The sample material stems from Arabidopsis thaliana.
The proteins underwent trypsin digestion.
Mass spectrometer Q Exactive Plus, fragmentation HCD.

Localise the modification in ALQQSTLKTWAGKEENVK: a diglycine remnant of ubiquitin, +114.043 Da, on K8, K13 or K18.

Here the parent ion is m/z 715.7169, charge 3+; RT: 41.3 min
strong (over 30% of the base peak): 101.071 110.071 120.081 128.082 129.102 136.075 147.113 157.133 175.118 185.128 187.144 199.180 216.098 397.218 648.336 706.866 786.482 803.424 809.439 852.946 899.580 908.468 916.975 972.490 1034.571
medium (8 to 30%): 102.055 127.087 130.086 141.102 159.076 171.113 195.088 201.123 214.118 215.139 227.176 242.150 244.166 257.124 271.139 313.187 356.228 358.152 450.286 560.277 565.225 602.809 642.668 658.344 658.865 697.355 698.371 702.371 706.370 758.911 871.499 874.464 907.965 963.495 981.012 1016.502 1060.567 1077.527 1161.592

The signal assigned to y7 at 803.424, y8 at 874.464 and y10 at 1161.592 is compatible with K8 and not with K13. When tested against y1 at 147.113, y7 at 803.424 and y10 at 1161.592, the placement at K8 holds and the placement at K18 does not. It is on K8, making the peptide ALQQSTLK[GG]TWAGKEENVK.

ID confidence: 99%
Peak annotations: [(101.071, "imm(Q)"), (102.055, "imm(E)"), (129.102, "y1-H2O"), (130.086, "y1-NH3"), (147.113, "y1"), (157.133, "a2"), (185.128, "b2"), (313.187, "b3"), (702.371, "y11++"), (758.911, "y12++"), (803.424, "y7"), (809.439, "y13++"), (852.946, "y14++"), (874.464, "y8"), (907.965, "y15-H2O++"), (908.468, "y15-NH3++"), (916.975, "y15++"), (972.490, "y16-NH3++"), (981.012, "y16++"), (1161.592, "y10")]